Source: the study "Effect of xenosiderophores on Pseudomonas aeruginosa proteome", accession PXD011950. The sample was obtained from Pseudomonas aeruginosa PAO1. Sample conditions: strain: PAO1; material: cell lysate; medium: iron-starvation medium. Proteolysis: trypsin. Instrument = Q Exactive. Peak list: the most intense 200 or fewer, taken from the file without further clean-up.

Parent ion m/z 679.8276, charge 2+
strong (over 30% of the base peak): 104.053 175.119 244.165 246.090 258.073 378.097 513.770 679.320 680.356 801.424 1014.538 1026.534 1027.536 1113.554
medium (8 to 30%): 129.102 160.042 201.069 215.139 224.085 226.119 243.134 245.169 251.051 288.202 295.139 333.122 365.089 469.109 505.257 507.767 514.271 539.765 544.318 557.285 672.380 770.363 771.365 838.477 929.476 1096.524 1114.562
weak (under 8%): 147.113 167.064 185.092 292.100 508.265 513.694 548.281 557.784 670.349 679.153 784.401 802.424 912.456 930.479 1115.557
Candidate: MNSPQEQQQIR (high, 99%)
Modifications: none | Molecular formula: C54H91N19O20S | Theoretical neutral mass: 1357.6408 Da | Cleavages seen: 8 of 10 | Species: Pseudomonas aeruginosa
Interpreted peaks: y8++ (513.770) | y8 (1026.534) | y6 (801.424) | y9 (1113.554) | y1 (175.119) | b2 (246.090) | y8 13C (1027.536) | Imm-M (104.053) | y9 13C (1114.562) | y7 (929.476) | y9++ (557.285) | y8++ 13C (514.271) | y5 (672.380) | b3 (333.122) | y4 (544.318) | y8-NH3++ (505.257) | y2 (288.202) | int PQ (226.119) | y7-NH3 (912.456) | y6 13C (802.424) | y7 13C (930.479) | y9 13C2 (1115.557) | y9++ 13C (557.784) | y9-H2O++ (548.281) | y6-NH3 (784.401) | int SP (185.092)